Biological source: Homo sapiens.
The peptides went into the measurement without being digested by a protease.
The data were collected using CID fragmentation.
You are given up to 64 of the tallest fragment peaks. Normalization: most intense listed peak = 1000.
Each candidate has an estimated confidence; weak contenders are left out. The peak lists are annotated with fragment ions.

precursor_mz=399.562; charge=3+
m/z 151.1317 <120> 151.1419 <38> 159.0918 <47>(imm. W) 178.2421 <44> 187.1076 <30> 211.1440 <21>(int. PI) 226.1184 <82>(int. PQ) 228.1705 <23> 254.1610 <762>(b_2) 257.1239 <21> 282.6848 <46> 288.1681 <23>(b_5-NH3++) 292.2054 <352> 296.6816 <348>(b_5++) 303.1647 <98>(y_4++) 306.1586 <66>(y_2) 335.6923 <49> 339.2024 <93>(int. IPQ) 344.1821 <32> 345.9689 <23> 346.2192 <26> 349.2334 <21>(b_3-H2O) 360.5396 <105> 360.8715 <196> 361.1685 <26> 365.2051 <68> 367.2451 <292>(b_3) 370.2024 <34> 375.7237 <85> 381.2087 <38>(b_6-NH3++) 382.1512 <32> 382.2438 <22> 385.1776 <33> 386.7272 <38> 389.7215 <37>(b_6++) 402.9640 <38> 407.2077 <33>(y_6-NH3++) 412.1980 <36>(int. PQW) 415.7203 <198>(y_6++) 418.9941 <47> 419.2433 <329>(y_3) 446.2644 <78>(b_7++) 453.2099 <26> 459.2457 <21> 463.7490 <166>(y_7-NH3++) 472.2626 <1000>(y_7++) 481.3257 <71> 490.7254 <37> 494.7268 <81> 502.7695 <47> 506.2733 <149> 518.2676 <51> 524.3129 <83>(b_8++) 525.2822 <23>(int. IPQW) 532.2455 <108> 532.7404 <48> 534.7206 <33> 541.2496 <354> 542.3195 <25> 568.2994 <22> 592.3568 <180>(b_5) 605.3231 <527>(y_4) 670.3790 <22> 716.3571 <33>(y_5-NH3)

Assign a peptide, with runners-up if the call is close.
1. RPIPQWIRM (99%)